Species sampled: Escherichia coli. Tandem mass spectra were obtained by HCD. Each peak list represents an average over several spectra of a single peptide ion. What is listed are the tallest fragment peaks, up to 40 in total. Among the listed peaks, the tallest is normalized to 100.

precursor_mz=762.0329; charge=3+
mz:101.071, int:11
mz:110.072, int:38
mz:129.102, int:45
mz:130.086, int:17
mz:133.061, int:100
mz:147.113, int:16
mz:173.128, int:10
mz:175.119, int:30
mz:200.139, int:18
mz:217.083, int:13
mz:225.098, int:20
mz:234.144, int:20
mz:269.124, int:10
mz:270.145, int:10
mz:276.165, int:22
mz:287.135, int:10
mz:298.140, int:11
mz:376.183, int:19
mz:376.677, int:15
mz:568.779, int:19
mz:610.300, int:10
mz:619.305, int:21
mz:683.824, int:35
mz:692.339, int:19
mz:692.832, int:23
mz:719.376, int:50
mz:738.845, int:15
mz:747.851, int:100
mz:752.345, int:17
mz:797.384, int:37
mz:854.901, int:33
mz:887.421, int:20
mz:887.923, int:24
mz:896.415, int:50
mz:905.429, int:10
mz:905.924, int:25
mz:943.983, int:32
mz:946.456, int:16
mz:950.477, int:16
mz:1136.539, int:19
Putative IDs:
- HSYQVHVVGETEQVDTVSGVN - 99%
Molecular formula: C97H150N28O36 | Calculated mass: 2283.0768 Da | From protein: Mannitol-1-phosphate 5-dehydrogenase (mtlD, P09424) | Order taken from the database: H1-S2, Y3-H6, G9-E10, S18-V20
Peak identities:
Q immonium	101.07
H immonium	110.07
y1	133.06
DT internal	217.08
b2	225.10
y4	376.18
b6^2+	376.68
b10^2+	568.78
b11-18^2+	610.30
b11^2+	619.31
b12^2+	683.82
b13-18^2+	738.85
b13^2+	747.85
b6	752.35
b14^2+	797.38
b15^2+	854.90
b16-18^2+	896.42
b16^2+	905.43
b17-17^2+	946.46
b8	950.48
b10	1136.54